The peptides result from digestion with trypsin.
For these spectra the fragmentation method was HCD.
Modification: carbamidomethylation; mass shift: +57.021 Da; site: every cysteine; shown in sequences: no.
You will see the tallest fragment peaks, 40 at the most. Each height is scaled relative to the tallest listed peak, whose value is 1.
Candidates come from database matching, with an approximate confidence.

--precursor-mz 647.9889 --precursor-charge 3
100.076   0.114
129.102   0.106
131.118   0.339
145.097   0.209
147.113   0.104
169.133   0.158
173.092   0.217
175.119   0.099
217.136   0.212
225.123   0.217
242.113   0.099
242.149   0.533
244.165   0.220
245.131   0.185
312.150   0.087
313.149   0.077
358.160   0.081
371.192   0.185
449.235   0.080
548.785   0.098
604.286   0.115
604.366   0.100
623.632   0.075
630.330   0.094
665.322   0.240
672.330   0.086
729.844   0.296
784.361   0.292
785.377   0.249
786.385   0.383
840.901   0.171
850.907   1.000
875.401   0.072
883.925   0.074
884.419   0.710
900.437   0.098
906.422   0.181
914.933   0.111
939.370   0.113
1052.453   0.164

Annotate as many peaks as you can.
147.113 y1 +K | 244.165 y2 +P | 785.377 y7 | 665.322 y12^2 | 729.844 y13^2 +E | 786.385 y14^2 +L | 850.907 y15^2 +E | 914.933 y16^2 +Q | 242.149 b2 +LQ | 371.192 b3 +E | 129.102 y1-H2O | 906.422 y16-NH3^2 | 225.123 b2-NH3 | 784.361 b14-NH3^2

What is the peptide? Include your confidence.
LQELESVSRDPSNENPK 99%